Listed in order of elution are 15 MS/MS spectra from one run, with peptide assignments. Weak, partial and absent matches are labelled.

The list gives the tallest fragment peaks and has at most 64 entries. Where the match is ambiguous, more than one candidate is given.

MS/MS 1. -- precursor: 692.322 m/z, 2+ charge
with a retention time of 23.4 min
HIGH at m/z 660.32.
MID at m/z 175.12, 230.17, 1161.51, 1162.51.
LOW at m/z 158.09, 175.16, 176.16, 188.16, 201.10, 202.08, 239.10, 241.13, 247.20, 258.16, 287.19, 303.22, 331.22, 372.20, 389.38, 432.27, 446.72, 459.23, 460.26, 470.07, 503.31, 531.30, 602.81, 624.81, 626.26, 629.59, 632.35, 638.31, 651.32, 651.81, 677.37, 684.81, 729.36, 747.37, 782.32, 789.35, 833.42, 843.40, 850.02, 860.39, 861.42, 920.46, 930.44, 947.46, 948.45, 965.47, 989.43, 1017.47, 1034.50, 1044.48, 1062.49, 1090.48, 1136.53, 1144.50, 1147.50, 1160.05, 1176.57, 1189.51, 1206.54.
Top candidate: [TMT6plex]-TEAESNSNM[Oxidation]R (prob. 99%)
Theoretical neutral mass: 1382.6299 Da | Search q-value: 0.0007 | Protein's organism: Homo sapiens | Measured neutral mass: 1382.629 Da
Interpreted peaks: 175.12 y1; 331.22 b1; 460.26 b2; 531.30 b3; 747.37 b5; 861.42 b6; 948.45 b7; 1062.49 b8; 158.09 y1-17; 258.16 y2-64; 372.20 y3-64; 459.23 y4-64; 789.35 y7-64; 860.39 y8-64; 989.43 y9-64; 729.36 b5-18; 843.40 b6-18; 930.44 b7-18; 1044.48 b8-18; 303.22 a1; 432.27 a2; 503.31 a3; 833.42 a6; 920.46 a7; 1034.50 a8; 660.32 precursor-64^2+; 230.17 tag ion

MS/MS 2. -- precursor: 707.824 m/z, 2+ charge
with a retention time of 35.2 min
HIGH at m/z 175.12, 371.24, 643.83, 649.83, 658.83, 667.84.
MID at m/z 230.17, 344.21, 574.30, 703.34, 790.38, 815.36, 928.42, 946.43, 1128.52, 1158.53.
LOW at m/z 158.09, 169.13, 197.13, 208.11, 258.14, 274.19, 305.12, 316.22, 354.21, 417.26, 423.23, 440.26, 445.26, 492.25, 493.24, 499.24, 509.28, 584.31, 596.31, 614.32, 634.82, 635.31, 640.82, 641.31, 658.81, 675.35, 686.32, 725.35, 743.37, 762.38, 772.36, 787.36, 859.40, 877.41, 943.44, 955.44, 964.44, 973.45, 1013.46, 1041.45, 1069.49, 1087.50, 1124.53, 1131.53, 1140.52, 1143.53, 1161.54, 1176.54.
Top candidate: [TMT6plex]-NTEESSS[Phospho]PVR (prob. 98%)
Theoretical neutral mass: 1413.6340 Da | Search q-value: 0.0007 | Protein's organism: Homo sapiens | Measured neutral mass: 1413.633 Da
Interpreted peaks: 175.12 y1; 274.19 y2; 371.24 y3; 344.21 b1; 445.26 b2; 574.30 b3; 703.34 b4; 790.38 b5; 877.41 b6; 158.09 y1-17; 354.21 y3-17; 440.26 y4-98; 614.32 y6-98; 743.37 y7-98; 973.45 y9-98; 686.32 b4-17; 772.36 b5-18; 859.40 b6-18; 946.43 b7-98; 316.22 a1; 417.26 a2; 675.35 a4; 762.38 a5; 658.83 precursor-98^2+; 169.13 internal-PV-28; 197.13 internal-PV; 230.17 tag ion

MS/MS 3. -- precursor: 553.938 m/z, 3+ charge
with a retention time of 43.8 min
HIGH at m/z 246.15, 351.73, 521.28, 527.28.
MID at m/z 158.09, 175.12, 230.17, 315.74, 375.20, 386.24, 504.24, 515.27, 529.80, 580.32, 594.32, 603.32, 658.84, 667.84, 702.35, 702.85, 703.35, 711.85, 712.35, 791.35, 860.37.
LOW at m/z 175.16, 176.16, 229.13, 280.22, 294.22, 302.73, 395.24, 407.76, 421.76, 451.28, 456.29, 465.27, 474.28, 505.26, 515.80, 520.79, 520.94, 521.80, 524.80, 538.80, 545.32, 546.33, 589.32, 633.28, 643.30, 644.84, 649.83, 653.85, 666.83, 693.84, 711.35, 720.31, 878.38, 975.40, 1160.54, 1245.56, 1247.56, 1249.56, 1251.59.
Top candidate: [TMT6plex]-K[TMT6plex]DS[Phospho]ASEEEAR (prob. 99%)
Theoretical neutral mass: 1658.7918 Da | Protein's organism: Homo sapiens | Measured neutral mass: 1658.792 Da
Interpreted peaks: 175.12 y1; 246.15 y2; 375.20 y3; 504.24 y4; 633.28 y5; 720.31 y6; 791.35 y7; 294.22 b1^2+; 351.73 b2^2+; 643.30 b7^2+; 158.09 y1-17; 229.13 y2-17; 860.37 y8-98; 975.40 y9-98; 386.24 b3-98^2+; 421.76 b4-98^2+; 465.27 b5-98^2+; 505.26 b5-18^2+; 529.80 b6-98^2+; 594.32 b7-98^2+; 658.84 b8-98^2+; 521.28 precursor-98^3+; 230.17 tag ion

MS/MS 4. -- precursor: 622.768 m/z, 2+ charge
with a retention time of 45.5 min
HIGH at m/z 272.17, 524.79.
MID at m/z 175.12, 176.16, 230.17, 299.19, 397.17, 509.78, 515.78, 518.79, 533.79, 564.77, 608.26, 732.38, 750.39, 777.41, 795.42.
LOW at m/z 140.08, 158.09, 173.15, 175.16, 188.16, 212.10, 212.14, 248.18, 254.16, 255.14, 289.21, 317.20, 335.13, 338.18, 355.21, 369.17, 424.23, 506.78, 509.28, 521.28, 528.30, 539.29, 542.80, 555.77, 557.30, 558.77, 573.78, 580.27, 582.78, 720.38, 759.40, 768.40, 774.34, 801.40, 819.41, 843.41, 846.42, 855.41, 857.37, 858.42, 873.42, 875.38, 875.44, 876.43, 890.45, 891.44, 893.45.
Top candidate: [TMT6plex]-S[Phospho]PNPST[Phospho]PR (prob. 90%); else [TMT6plex]-S[Phospho]PNPS[Phospho]TPR (prob. 5%)
The peaks do not settle the modification site.
Theoretical neutral mass: 1243.5202 Da | Protein's organism: Homo sapiens | Measured neutral mass: 1243.521 Da
Interpreted peaks for the first candidate: 175.12 y1; 272.17 y2; 397.17 b1; 608.26 b3; 158.09 y1-17; 254.16 y2-18; 255.14 y2-17; 355.21 y3-98; 539.29 y5-98; 750.39 y7-98; 774.34 b5-18; 875.38 b6-98; 369.17 a1; 580.27 a3; 573.78 precursor-98^2+; 230.17 tag ion

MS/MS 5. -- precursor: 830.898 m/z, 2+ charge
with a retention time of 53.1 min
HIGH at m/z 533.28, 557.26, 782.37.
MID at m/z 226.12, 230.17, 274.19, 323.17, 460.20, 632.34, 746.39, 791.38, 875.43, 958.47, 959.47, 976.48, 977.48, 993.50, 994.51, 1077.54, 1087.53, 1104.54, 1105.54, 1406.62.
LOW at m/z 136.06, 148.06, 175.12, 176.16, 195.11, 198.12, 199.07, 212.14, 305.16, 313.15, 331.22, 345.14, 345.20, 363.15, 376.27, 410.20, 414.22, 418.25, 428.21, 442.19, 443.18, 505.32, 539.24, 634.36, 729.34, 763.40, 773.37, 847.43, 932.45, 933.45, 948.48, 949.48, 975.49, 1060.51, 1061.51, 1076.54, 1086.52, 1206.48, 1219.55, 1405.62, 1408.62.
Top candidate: [TMT6plex]-TSDVNETQPPQSE (prob. 99%)
Theoretical neutral mass: 1659.7791 Da | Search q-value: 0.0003 | Protein's organism: Homo sapiens | Measured neutral mass: 1659.781 Da
Interpreted peaks: 148.06 y1; 363.15 y3; 460.20 y4; 557.26 y5; 331.22 b1; 418.25 b2; 533.28 b3; 632.34 b4; 746.39 b5; 875.43 b6; 976.48 b7; 1104.54 b8; 345.14 y3-18; 442.19 y4-18; 443.18 y4-17; 539.24 y5-18; 958.47 b7-18; 1086.52 b8-18; 847.43 a6; 948.48 a7; 1076.54 a8; 195.11 internal-PP; 198.12 internal-QP-28; 226.12 internal-QP; 313.15 internal-PQS; 323.17 internal-QPP; 410.20 internal-PPQS; 230.17 tag ion

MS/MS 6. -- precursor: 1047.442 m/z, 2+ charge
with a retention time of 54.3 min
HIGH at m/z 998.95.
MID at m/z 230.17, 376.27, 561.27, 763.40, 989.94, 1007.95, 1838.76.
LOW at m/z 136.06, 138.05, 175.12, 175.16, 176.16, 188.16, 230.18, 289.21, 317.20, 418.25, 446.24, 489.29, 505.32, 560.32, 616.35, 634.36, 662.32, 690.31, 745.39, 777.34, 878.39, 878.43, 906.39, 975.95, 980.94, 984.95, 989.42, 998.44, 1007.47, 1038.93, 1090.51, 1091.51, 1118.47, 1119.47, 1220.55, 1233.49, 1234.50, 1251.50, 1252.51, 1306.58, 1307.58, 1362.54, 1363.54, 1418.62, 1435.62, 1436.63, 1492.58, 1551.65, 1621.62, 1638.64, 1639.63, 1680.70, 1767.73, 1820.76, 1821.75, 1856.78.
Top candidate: [TMT6plex]-SEDESET[Phospho]EDEEEK[TMT6plex] (prob. 99%)
Theoretical neutral mass: 2092.8615 Da | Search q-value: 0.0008 | Protein's organism: Homo sapiens | Measured neutral mass: 2092.869 Da
Interpreted peaks: 376.27 y1; 505.32 y2; 634.36 y3; 763.40 y4; 878.43 y5; 1007.47 y6; 317.20 b1; 446.24 b2; 561.27 b3; 690.31 b4; 777.34 b5; 906.39 b6; 616.35 y3-18; 745.39 y4-18; 1090.51 y7-98; 1306.58 y9-98; 1435.62 y10-98; 989.42 b7-98; 1118.47 b8-98; 1233.49 b9-98; 1362.54 b10-98; 289.21 a1; 418.25 a2; 662.32 a4; 878.39 a6; 998.44 precursor-98^2+; 1038.93 precursor-17^2+; 230.17 tag ion; 1091.51 y7-98 isotope; 1119.47 b8-98 isotope; 1234.50 b9-98 isotope; 1363.54 b10-98 isotope; 1436.63 y10-98 isotope

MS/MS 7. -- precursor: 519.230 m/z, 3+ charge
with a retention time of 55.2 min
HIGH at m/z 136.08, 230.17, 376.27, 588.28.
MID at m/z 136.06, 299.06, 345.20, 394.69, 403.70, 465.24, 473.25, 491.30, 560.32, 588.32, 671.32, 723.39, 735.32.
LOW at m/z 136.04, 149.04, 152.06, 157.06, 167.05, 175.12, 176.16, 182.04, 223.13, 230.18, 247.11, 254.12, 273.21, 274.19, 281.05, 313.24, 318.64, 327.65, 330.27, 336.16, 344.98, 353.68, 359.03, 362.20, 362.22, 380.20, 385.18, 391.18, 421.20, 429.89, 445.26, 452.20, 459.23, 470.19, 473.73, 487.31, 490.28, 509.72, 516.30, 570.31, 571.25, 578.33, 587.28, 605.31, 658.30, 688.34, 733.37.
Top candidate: [TMT6plex]-DQDM[Oxidation]YS[Phospho]DK[TMT6plex] (prob. 99%)
Theoretical neutral mass: 1554.6679 Da | Protein's organism: Homo sapiens | Measured neutral mass: 1554.668 Da
Interpreted peaks: 376.27 y1; 491.30 y2; 658.30 y3; 345.20 b1; 473.25 b2; 588.28 b3; 735.32 b4; 560.32 y3-98; 723.39 y4-98; 362.20 y4-98^2+; 571.25 b3-17; 671.32 b4-64; 445.26 a2; 136.08 imm(Y); 230.17 tag ion

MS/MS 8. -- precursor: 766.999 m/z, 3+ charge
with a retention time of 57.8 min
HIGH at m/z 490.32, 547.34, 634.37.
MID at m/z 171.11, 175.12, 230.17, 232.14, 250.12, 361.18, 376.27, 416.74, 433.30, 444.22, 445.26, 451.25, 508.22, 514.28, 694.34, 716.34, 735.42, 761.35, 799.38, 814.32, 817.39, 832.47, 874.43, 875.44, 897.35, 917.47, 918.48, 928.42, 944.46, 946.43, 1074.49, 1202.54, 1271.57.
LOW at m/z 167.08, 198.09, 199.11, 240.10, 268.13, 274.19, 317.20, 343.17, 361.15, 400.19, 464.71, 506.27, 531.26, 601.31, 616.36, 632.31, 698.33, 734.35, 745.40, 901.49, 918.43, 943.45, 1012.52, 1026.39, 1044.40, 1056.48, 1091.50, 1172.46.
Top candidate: [TMT6plex]-SQS[Phospho]SDTEQQS[Phospho]PTSGGGK[TMT6plex] (prob. 75%); else [TMT6plex]-SQSS[Phospho]DTEQQS[Phospho]PTSGGGK[TMT6plex] (prob. 20%)
The peaks do not settle the modification site.
Protein's organism: Homo sapiens | Measured neutral mass: 2297.975 Da
Interpreted peaks for the first candidate: 376.27 y1; 433.30 y2; 490.32 y3; 547.34 y4; 634.37 y5; 735.42 y6; 832.47 y7; 416.74 y7^2+; 317.20 b1; 445.26 b2; 814.32 b5; 1044.40 b7; 1172.46 b8; 616.36 y5-18; 901.49 y8-98; 451.25 y8-98^2+; 514.28 b3-98; 601.31 b4-98; 716.34 b5-98; 817.39 b6-98; 897.35 b6-18; 946.43 b7-98; 1026.39 b7-18; 1074.49 b8-98; 1202.54 b9-98; 171.11 internal-PT-28; 199.11 internal-PT; 230.17 tag ion

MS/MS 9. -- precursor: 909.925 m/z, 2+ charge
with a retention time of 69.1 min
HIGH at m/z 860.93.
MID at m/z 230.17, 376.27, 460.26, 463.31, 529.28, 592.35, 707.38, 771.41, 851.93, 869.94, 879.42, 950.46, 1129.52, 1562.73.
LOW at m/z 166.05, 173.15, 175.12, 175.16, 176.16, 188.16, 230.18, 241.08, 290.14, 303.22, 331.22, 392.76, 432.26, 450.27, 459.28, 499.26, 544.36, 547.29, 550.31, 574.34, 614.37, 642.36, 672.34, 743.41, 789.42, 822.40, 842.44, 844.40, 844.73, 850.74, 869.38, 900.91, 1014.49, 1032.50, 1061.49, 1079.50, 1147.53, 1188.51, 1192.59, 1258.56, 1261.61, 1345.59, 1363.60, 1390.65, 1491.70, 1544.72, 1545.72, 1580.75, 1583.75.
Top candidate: [TMT6plex]-TES[Phospho]LEAGDDESK[TMT6plex] (prob. 99%)
Theoretical neutral mass: 1817.8338 Da | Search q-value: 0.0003 | Protein's organism: Homo sapiens | Measured neutral mass: 1817.835 Da
Interpreted peaks: 376.27 y1; 463.31 y2; 592.35 y3; 707.38 y4; 822.40 y5; 879.42 y6; 950.46 y7; 1079.50 y8; 1192.59 y9; 331.22 b1; 460.26 b2; 869.38 b5; 574.34 y3-18; 1061.49 y8-18; 1261.61 y10-98; 1390.65 y11-98; 529.28 b3-98; 642.36 b4-98; 771.41 b5-98; 842.44 b6-98; 1014.49 b8-98; 1129.52 b9-98; 1258.56 b10-98; 1345.59 b11-98; 303.22 a1; 432.26 a2; 860.93 precursor-98^2+; 900.91 precursor-18^2+; 230.17 tag ion

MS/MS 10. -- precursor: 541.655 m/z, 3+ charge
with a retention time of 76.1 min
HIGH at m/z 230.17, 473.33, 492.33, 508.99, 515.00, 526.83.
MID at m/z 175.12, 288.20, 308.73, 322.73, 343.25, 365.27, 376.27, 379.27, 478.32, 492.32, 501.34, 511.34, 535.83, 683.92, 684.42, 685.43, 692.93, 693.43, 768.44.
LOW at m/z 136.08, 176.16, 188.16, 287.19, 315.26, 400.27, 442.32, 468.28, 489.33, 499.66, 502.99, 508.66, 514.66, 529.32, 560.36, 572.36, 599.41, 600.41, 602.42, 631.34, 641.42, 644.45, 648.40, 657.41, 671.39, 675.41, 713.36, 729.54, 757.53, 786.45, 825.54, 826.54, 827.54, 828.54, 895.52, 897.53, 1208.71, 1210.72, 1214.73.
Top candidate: [TMT6plex]-GK[TMT6plex]LPES[Phospho]PK[TMT6plex] (prob. 99%)
Theoretical neutral mass: 1621.9413 Da | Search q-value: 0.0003 | Protein's organism: Homo sapiens | Measured neutral mass: 1621.943 Da
Interpreted peaks: 376.27 y1; 473.33 y2; 287.19 b1; 644.45 b2; 322.73 b2^2+; 757.53 b3; 379.27 b3^2+; 492.32 b5^2+; 671.39 y4-98; 768.44 y5-98; 526.83 b6-98^2+; 729.54 a3; 508.99 precursor-98^3+; 230.17 tag ion

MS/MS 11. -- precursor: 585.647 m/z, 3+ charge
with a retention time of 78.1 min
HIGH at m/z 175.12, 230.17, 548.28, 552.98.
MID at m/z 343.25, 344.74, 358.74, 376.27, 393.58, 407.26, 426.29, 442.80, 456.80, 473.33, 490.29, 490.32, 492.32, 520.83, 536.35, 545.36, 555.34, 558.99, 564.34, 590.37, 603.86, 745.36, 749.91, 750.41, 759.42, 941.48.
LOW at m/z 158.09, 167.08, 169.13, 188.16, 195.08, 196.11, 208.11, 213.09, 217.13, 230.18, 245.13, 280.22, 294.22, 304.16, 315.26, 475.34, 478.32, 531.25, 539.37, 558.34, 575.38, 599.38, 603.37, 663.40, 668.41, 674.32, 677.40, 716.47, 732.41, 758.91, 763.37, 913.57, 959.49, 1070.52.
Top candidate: [TMT6plex]-K[TMT6plex]EPVAGS[Phospho]PFER (prob. 99%)
Theoretical neutral mass: 1753.9170 Da | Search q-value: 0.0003 | Protein's organism: Homo sapiens | Measured neutral mass: 1753.919 Da
Interpreted peaks: 175.12 y1; 304.16 y2; 548.28 y4; 294.22 b1^2+; 716.47 b2; 358.74 b2^2+; 407.26 b3^2+; 456.80 b4^2+; 492.32 b5^2+; 520.83 b6^2+; 158.09 y1-17; 531.25 y4-17; 674.32 y6-98; 745.36 y7-98; 941.48 y9-98; 1070.52 y10-98; 555.34 b7-98^2+; 603.86 b8-98^2+; 677.40 b9-98^2+; 552.98 precursor-98^3+; 230.17 tag ion

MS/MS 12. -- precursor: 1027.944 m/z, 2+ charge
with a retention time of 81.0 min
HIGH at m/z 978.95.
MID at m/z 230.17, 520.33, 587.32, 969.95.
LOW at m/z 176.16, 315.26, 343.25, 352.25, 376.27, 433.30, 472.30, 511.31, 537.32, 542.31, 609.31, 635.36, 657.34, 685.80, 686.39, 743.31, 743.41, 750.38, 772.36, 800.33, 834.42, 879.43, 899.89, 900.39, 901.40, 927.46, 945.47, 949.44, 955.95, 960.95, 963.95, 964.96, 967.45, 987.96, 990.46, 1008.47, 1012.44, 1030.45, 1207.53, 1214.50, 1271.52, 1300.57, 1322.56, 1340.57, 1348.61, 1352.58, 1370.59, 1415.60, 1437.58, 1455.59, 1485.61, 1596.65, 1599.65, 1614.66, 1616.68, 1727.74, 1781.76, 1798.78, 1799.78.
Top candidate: [TMT6plex]-LEDPC[Carbamidomethyl]PPS[Phospho]FC[Carbamidomethyl]S[Phospho]K[TMT6plex] (prob. 90%)
Theoretical neutral mass: 2053.8697 Da | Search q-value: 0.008 | Protein's organism: Homo sapiens | Measured neutral mass: 2053.873 Da
Interpreted peaks: 376.27 y1; 343.25 b1; 472.30 b2; 587.32 b3; 1352.58 b9; 1370.59 y9-98; 685.80 y9-98^2+; 1485.61 y10-98; 743.31 y10-98^2+; 1614.66 y11-98; 315.26 a1; 978.95 precursor-98^2+; 230.17 tag ion

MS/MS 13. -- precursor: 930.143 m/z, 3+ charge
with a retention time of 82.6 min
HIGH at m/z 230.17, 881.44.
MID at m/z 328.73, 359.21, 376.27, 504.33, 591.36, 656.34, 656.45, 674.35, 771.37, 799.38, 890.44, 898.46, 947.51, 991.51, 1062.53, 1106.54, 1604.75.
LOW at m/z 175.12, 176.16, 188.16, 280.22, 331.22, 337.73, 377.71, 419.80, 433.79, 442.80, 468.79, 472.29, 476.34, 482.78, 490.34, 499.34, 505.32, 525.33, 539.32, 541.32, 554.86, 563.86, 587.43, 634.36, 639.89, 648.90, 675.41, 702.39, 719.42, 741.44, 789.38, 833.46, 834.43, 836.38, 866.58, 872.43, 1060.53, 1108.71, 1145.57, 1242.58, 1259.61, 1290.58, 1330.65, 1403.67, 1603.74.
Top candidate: [TMT6plex]-K[TMT6plex]S[Phospho]PLIESTANM[Oxidation]DNNQSQK[TMT6plex] (prob. 99%)
Theoretical neutral mass: 2787.4083 Da | Protein's organism: Homo sapiens | Measured neutral mass: 2787.407 Da
Interpreted peaks: 376.27 y1; 504.33 y2; 591.36 y3; 719.42 y4; 833.46 y5; 947.51 y6; 1062.53 y7; 587.43 b1; 377.71 b2^2+; 482.78 b4^2+; 539.32 b5^2+; 702.39 y4-17; 1145.57 y8-64; 1259.61 y9-64; 1330.65 y10-64; 656.45 b2-98; 328.73 b2-98^2+; 866.58 b4-98; 433.79 b4-98^2+; 490.34 b5-98^2+; 1108.71 b6-98; 554.86 b6-98^2+; 648.90 b8-98^2+; 741.44 b10-98^2+; 230.17 tag ion

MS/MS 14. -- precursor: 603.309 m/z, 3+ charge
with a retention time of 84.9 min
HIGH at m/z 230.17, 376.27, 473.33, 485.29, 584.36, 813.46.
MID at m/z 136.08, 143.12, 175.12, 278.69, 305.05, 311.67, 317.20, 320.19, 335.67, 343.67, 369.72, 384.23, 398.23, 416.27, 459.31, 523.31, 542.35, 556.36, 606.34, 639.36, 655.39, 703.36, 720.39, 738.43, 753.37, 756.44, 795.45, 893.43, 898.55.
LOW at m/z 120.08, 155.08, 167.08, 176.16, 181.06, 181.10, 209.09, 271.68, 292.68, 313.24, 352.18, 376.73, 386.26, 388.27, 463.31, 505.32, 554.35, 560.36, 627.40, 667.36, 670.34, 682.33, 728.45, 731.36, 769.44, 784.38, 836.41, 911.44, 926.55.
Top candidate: [TMT6plex]-SVS[Phospho]VATGLNM[Oxidation]M[Oxidation]K[TMT6plex] (prob. 99%)
Theoretical neutral mass: 1806.9027 Da | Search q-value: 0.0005 | Protein's organism: Homo sapiens | Measured neutral mass: 1806.905 Da
Interpreted peaks: 376.27 y1; 523.31 y2; 670.34 y3; 335.67 y3^2+; 784.38 y4; 317.20 b1; 416.27 b2; 682.33 b4; 753.37 b5; 911.44 b7; 459.31 y2-64; 606.34 y3-64; 720.39 y4-64; 485.29 b3-98; 584.36 b4-98; 655.39 b5-98; 756.44 b6-98; 836.41 b6-18; 813.46 b7-98; 893.43 b7-18; 926.55 b8-98; 388.27 a2; 230.17 tag ion

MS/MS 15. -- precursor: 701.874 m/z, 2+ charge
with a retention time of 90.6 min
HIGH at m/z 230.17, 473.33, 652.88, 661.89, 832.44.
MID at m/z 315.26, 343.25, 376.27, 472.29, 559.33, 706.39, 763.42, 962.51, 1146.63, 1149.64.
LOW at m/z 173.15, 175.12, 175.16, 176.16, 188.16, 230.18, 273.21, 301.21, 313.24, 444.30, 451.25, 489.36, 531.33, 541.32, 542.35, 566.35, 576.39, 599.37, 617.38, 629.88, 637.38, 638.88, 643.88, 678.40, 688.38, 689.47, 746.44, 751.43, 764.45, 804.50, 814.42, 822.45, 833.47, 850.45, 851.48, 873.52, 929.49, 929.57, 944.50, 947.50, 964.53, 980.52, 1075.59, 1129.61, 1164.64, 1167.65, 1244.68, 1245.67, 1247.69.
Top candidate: [TMT6plex]-IESFGS[Phospho]PK[TMT6plex] (prob. 99%)
Theoretical neutral mass: 1401.7311 Da | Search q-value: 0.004 | Protein's organism: Homo sapiens | Measured neutral mass: 1401.733 Da
Interpreted peaks: 376.27 y1; 473.33 y2; 343.25 b1; 472.29 b2; 559.33 b3; 706.39 b4; 763.42 b5; 542.35 y3-98; 599.37 y4-98; 746.44 y5-98; 833.47 y6-98; 962.51 y7-98; 541.32 b3-18; 688.38 b4-18; 832.44 b6-98; 929.49 b7-98; 315.26 a1; 444.30 a2; 531.33 a3; 678.40 a4; 652.88 precursor-98^2+; 230.17 tag ion

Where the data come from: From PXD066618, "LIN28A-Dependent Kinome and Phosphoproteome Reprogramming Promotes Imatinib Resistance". Taxonomy: Homo sapiens. Recorded for this sample: material: cells; medium: IMDM with GlutaMAX and 10% fetal bovine serum; extract: pSer/pThr phosphopeptides (Ti4+-IMAC). Digestion of the proteins employed trypsin. Setup: Q Exactive Plus, HCD.